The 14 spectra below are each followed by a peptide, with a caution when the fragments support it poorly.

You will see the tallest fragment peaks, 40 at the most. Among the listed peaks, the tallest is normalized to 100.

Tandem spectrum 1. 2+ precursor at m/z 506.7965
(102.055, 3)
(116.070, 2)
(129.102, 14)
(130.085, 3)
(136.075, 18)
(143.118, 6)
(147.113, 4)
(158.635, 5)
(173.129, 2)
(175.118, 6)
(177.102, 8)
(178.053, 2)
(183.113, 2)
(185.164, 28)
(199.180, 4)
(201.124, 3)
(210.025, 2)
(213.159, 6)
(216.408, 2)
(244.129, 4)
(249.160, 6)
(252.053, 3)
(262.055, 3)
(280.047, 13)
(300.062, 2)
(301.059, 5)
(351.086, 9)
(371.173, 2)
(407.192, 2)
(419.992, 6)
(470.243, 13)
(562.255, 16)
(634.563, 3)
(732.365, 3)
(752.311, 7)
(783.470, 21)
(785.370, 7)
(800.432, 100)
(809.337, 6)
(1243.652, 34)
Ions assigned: nothing assigned
Possible sequences: none found

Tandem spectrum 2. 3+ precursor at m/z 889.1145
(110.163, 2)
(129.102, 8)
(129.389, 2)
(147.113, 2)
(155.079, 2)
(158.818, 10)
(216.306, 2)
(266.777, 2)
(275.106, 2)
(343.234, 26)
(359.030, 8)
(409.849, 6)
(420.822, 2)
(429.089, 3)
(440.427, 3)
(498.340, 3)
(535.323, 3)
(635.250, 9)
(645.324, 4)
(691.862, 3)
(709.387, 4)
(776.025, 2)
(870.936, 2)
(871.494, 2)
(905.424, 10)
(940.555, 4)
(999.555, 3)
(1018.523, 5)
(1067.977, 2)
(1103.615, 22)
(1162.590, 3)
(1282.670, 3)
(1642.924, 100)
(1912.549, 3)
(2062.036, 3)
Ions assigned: nothing assigned
Possible sequences: unknown

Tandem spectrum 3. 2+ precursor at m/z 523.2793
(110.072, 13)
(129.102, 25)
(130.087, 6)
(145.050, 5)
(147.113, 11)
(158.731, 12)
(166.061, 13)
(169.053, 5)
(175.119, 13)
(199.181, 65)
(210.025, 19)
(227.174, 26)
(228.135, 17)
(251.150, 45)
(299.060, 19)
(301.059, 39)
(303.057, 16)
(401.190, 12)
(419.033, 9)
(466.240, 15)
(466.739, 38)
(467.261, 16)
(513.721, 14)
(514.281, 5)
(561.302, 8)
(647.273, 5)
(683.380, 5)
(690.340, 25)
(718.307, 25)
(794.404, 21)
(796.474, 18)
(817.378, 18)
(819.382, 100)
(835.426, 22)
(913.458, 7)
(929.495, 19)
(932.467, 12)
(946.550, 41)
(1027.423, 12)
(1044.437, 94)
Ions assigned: y(1) +R = 175.12, y(4) +EEK = 561.30, y(5) +E = 690.34, y(6) +E = 819.38, y(7) +L = 932.47, y(7)(2+) = 466.74, b(2) +LL = 227.17, y(6)-H2O(2+) = 401.19, a(2) = 199.18
Possible sequences:
1) LLEEEEKR [probable]
Modified residues: none | Backbone bonds with an ion: 5 of 7 | Protein match: Splicing factor YJU2 (YJU2, Q9BW85) | Position in protein: 113-120 | Stretches of unproven order: E5-K7

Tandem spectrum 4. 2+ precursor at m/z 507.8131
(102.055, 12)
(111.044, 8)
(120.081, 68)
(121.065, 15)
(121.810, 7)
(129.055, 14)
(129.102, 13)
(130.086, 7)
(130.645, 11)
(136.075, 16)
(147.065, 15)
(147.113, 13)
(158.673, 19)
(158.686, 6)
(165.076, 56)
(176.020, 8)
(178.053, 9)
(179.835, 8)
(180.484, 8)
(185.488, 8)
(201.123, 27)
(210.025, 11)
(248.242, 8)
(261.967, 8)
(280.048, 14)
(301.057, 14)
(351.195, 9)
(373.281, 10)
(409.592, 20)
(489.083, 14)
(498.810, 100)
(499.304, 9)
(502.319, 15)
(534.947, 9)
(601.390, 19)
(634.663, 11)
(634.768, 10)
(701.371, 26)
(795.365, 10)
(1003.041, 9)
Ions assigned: nothing assigned
Possible sequences: no confident match

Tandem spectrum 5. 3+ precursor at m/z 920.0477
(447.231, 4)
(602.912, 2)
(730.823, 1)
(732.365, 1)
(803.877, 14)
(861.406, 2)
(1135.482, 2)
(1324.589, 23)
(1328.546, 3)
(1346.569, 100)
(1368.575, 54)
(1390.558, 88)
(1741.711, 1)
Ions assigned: nothing assigned
Possible sequences: unknown

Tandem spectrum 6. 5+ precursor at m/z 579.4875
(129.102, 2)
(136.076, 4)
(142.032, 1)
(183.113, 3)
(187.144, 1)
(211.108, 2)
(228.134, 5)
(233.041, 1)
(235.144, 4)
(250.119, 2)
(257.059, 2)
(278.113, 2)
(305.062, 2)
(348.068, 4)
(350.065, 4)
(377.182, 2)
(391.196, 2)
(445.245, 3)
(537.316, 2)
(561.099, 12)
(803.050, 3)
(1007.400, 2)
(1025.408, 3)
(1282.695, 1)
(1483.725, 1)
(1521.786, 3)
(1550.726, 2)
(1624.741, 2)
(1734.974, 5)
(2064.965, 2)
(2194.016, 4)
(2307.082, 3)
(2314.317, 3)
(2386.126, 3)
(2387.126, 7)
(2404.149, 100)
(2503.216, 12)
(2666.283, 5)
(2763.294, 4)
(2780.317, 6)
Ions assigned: nothing assigned
Possible sequences: unassigned

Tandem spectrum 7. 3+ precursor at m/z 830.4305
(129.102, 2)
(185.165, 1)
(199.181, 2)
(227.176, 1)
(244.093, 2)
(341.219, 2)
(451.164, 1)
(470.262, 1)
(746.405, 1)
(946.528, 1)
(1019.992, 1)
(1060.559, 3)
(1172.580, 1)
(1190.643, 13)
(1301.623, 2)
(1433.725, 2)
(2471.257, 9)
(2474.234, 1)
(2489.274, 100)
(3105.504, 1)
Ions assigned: y(6) = 746.41, y(8) +TV = 946.53, y(9) +N = 1060.56, b(10) = 1172.58, b(11) +E = 1301.62, prec = 2489.27
Possible sequences:
1) VSRLETELDEEKNTVELLTDR [probable]
Modified residues: none | Backbone bonds with an ion: 5 of 20 | Protein match: Cingulin (CGN, Q9P2M7) | Position in protein: 971-991 | Stretches of unproven order: V1-E10, T14-V15, E16-R21

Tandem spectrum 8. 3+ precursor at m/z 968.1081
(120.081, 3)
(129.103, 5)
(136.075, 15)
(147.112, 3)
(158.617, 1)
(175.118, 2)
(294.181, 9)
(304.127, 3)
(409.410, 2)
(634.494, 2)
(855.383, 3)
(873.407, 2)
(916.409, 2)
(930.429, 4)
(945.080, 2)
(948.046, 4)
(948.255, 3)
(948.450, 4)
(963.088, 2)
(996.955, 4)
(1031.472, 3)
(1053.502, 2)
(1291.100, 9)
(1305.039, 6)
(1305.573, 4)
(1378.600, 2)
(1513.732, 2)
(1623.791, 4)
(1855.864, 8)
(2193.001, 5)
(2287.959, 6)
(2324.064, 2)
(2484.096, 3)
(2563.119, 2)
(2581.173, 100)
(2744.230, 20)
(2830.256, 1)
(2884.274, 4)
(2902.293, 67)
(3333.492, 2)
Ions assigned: y(1) +K = 147.11, y(2) +F = 294.18, y(12) = 1513.73, y(16) = 1855.86, y(17)(2+) +H = 996.96, y(18)(2+) +L = 1053.50, y(20) +MS = 2324.06, y(21) +C[+57.0215] = 2484.10, y(22) +P = 2581.17, y(22)(2+) = 1291.10, y(23) +Y = 2744.23, b(24)(2+) = 1378.60, y(1)-H2O = 129.10, y(22)-H2O = 2563.12, b(3)-H2O = 304.13, prec = 2902.29, imm(F) = 120.08, imm(Y) = 136.08
Possible sequences:
1) ASYPC[+57.0215]MSLHGGIDQYDRDSIINDFK [probable]
Modified residues: carbamidomethylation on C5 | Backbone bonds with an ion: 10 of 24 | Protein match: Probable ATP-dependent RNA helicase DDX46 (DDX46, Q7L014) | Position in protein: 642-666 | Stretches of unproven order: A1-S2, M6-S7, G10-D13, Q14-D23

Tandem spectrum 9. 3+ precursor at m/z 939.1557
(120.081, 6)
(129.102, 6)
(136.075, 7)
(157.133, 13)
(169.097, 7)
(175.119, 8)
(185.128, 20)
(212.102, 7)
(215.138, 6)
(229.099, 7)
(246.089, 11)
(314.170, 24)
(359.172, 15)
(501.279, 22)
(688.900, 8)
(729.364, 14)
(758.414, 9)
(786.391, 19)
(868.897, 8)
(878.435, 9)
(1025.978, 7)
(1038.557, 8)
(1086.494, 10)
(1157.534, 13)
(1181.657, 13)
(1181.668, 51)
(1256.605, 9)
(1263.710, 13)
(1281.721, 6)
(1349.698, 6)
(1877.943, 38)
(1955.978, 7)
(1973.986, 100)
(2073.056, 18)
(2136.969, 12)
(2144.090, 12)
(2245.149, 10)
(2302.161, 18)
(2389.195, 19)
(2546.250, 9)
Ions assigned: y(16) = 1973.99, y(17) +V = 2073.06, y(18) +A = 2144.09, y(19) +T = 2245.15, y(20) +G = 2302.16, y(21) +S = 2389.20, b(2) +AL = 185.13, b(3) +E = 314.17, y(1)-H2O = 129.10, y(16)-H2O = 1955.98, a(2) = 157.13, imm(F) = 120.08
Possible sequences:
1) ALELSGTAVPPDLEKLWSDFKDQQK [probable]
Modified residues: none | Backbone bonds with an ion: 8 of 24 | Protein match: Probable ATP-dependent RNA helicase DDX46 (DDX46, Q7L014) | Position in protein: 737-761 | Stretches of unproven order: A1-L2, P10-K25

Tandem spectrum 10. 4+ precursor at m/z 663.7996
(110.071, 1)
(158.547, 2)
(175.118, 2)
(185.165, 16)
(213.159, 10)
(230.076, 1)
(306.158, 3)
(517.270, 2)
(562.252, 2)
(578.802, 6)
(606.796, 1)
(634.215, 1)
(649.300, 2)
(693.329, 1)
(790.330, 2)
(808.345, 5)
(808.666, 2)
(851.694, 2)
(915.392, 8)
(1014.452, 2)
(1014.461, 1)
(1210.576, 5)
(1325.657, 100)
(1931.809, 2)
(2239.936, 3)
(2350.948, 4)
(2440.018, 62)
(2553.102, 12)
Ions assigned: y(1) +R = 175.12, y(2) +M = 306.16, y(5) +DVE = 649.30, y(7) +HE = 915.39, y(8) +V = 1014.46, y(10) +PV = 1210.58, y(17) = 1931.81, y(20) +NGH = 2239.94, y(21)(3+) +E = 790.33, y(22) +A = 2440.02, y(23) +L = 2553.10, y(23)(3+) = 851.69, b(2) +VL = 213.16, y(21)-H2O = 2350.95, a(2) = 185.17, imm(H) = 110.07
Possible sequences:
1) VLAENGHNSDC[+57.0215]ASSPVVHEDVEMR [probable]
Modified residues: carbamidomethylation on C11 | Backbone bonds with an ion: 11 of 23 | Protein match: Probable E3 ubiquitin-protein ligase HERC1 (HERC1, Q15751) | Position in protein: 2537-2560 | Stretches of unproven order: N5-H7, N8-S14, P15-V16, H18-E19, D20-E22

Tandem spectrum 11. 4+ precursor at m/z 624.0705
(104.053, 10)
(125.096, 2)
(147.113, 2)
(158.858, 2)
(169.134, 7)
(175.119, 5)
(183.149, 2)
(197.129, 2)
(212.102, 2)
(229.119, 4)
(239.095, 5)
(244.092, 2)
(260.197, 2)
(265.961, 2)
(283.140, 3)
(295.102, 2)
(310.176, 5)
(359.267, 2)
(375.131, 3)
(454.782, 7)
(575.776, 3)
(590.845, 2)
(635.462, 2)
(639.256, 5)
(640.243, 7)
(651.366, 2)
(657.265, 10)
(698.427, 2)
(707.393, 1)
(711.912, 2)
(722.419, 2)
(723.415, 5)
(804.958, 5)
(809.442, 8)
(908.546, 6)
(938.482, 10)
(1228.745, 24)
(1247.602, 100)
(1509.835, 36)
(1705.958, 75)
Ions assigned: y(1) +R = 175.12, y(6) = 723.42, y(10)(2+) = 590.85, y(12)(2+) +EL = 711.91, y(13) +S = 1509.84, y(14)(2+) +V = 804.96, y(15) +P = 1705.96, b(2) +QD = 244.09, b(3) +M = 375.13, b(6) +PNA = 657.27, b(6)-H2O = 639.26, b(6)-NH3 = 640.24, int. PV-CO = 169.13, int. PV = 197.13, int. PN = 212.10, int. PNA = 283.14, imm(M) = 104.05
Possible sequences:
1) QDMPNAMPVSELTDKLGLQHLR [probable]
Modified residues: none | Backbone bonds with an ion: 10 of 21 | Protein match: ADP-ribosylation factor 5 (ARF5, P84085) | Position in protein: 128-149 | Stretches of unproven order: Q1-D2, P4-A6, E11-L12, T13-L16, G17-L21

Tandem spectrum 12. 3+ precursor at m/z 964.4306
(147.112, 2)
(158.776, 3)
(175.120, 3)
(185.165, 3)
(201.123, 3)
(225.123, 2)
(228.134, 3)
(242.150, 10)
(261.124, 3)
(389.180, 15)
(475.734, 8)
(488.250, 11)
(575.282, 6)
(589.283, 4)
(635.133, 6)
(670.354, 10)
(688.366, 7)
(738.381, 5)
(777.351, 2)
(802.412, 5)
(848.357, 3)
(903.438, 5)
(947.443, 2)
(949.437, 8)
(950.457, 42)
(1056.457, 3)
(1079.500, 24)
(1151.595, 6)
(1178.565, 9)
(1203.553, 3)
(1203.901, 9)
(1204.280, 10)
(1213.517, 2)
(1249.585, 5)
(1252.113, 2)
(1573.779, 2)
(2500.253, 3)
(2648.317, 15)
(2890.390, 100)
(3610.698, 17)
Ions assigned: y(1) +R = 175.12, y(6) = 738.38, y(8) +PD = 950.46, y(8)(2+) = 475.73, y(9) +E = 1079.50, y(10) +V = 1178.57, y(11) +A = 1249.59, b(9) = 1056.46, y(22)-H2O(2+) = 1203.55, b(11)-NH3 = 1213.52, b(16)-H2O(2+) = 848.36
Possible sequences:
1) EHNSMWASLSSPDAEAVEPDFSSIER [probable]
Modified residues: none | Backbone bonds with an ion: 7 of 25 | Protein match: Inverted formin-2 (INF2, Q27J81) | Position in protein: 579-604 | Stretches of unproven order: E1-L9, S10-E15, P19-D20, F21-E25

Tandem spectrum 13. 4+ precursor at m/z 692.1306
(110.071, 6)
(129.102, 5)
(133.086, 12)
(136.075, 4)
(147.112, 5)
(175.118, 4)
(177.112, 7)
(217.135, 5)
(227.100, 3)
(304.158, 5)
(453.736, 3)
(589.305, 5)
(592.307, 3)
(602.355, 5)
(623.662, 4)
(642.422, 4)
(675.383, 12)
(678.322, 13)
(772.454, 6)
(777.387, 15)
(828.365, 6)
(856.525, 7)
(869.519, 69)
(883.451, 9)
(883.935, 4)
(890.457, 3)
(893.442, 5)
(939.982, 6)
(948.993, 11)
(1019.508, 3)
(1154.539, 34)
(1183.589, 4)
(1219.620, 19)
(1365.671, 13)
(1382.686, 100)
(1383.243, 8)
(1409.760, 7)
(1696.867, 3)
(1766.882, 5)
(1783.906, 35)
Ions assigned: y(1) +R = 175.12, y(5) = 602.36, y(7) +GL = 772.45, y(8) +P = 869.52, y(14) = 1409.76, b(8)(2+) = 453.74, b(16) = 1696.87, b(17) +S = 1783.91, b(18)(2+) +L = 948.99, b(17)-NH3 = 1766.88, b(17)-H2O(2+) = 883.45, b(17)-NH3(2+) = 883.94, b(18)-H2O(2+) = 939.98, prec(2+) = 1383.24, imm(H) = 110.07
Possible sequences:
1) HLDRVDAVLVTHPGADSLPGLNSLLR [probable]
Modified residues: none | Backbone bonds with an ion: 8 of 25 | Protein match: Microtubule-associated protein 1S (MAP1S, Q66K74) | Position in protein: 281-306 | Stretches of unproven order: H1-V8, L9-H12, P13-D16, G20-L21, N22-L25

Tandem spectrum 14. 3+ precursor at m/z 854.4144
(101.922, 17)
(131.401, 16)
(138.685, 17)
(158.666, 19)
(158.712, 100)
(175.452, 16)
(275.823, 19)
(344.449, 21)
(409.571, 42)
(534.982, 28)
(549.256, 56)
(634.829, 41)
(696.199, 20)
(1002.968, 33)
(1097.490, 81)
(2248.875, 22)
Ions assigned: nothing assigned
Possible sequences: unknown

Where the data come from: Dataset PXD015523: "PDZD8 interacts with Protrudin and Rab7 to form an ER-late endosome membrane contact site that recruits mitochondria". Organism: Homo sapiens. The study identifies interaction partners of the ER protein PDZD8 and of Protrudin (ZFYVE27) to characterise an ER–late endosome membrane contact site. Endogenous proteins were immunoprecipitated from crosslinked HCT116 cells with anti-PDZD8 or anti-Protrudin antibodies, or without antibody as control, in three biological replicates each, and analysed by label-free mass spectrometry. Proteolysis was carried out with trypsin. The instrument used was Q Exactive Plus. Processing: isotope clusters collapsed and converted to charge 1; other peaks left as measured.